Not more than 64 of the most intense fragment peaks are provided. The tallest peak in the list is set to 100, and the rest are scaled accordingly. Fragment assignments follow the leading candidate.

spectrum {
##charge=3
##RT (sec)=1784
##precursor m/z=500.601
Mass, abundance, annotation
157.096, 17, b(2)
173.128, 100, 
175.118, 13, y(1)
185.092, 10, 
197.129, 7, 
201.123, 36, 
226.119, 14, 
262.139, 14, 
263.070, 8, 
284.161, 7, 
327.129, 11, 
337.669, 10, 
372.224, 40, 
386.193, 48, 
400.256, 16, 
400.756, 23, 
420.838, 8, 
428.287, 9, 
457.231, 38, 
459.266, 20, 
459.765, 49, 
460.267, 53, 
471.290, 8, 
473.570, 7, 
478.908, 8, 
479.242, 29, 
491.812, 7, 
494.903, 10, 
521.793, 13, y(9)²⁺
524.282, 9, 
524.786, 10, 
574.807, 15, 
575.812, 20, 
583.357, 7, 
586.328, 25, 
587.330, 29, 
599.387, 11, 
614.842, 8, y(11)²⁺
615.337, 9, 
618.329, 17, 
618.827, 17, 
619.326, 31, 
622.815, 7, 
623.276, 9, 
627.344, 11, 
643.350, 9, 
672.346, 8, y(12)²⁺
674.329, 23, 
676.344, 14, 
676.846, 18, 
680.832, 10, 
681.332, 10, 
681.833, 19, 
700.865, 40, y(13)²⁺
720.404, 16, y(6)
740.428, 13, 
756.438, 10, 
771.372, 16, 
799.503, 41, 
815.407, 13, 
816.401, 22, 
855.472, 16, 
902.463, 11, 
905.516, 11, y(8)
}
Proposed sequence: VGDSVHGKPSVVYR [90%]
Calculated mass: 1498.7892 Da | Intensity explained: 11% | Bond coverage: 7 of 13 | Protein: Protein RER1 (Rer1, G3I1X5) | Location: 7-20 | Organism: Cricetulus griseus | Measured neutral mass: 1498.781 Da
Probably mixed in: TVTVKVPQK (2+, m/z 500.31): b(2) (201.12), y(3) (372.22), y(4) (471.29), y(5) (599.39), y(7) (799.50)

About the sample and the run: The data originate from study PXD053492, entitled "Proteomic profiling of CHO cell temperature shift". Sample: Cricetulus griseus. Experimental condition: strain: CHO-K1 (monoclonal antibody producing); material: cells; medium: SFM-II; treatment: 37 °C (no shift). Proteins were subjected to digestion with trypsin. Mass spectrometer Orbitrap Eclipse, fragmentation HCD.